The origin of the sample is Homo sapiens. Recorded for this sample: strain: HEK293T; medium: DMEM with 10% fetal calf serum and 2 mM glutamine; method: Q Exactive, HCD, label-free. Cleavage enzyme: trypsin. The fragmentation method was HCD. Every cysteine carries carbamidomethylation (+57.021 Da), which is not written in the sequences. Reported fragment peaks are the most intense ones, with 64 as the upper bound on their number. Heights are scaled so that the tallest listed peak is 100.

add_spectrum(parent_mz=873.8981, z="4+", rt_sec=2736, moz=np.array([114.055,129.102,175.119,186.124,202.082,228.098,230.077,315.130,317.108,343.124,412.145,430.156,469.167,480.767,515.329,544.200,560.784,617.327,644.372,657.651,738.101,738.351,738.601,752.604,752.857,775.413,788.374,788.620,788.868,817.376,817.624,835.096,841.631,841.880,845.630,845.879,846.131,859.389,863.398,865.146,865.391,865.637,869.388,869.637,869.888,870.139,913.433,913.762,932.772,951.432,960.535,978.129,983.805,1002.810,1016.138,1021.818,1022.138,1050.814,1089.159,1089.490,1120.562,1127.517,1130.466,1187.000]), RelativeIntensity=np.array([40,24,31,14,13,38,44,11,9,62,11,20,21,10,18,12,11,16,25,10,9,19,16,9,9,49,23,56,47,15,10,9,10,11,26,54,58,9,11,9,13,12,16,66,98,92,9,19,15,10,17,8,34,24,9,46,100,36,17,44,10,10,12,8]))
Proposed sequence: (ac)-ANDSGGPGGPSPSERDRQYCELCGKMENLLR - near certain
Mods: acetylation on the N-terminus
Elemental formula: C141H226N46O52S3
Matched intensity: 71%
Taxon: Homo sapiens
Residues whose order the peaks leave open: P7-G9, P10-E21, G24-K25, N28-L30
Labelled peaks: precursor-NH3(4+) 13C at 869.888, precursor-NH3(4+) 13C2 at 870.139, precursor-NH3(4+) at 869.637, b3 at 343.124, y30(4+) 13C2 at 846.131, y30(4+) 13C at 845.879, y6 at 775.413, y27(3+) at 1021.818, y29(3+) 13C at 1089.490, ND internal at 230.077, b1 at 114.055, b2 at 228.098, y28(3+) at 1050.814, y25(3+) at 983.805, y1 at 175.119, y30(4+) at 845.630, y5 at 644.372, y26(3+) at 1002.810, b5-H2O at 469.167, b4 at 430.156, y22(3+) 13C at 913.762, y4 at 515.329, y29(3+) at 1089.159, y8 at 960.535, precursor-H2O(4+) at 869.388, y10(2+) at 617.327, GK internal at 186.124, SGG internal at 202.082, b21(2+) at 1130.466, b6 at 544.200, b4-H2O at 412.145, a3 at 315.130, y9(2+) at 560.784, y8(2+) at 480.767, y9 at 1120.562, NDS internal at 317.108, y22(3+) at 913.433, y12-H2O(2+) at 752.857, b22(2+) at 1187.000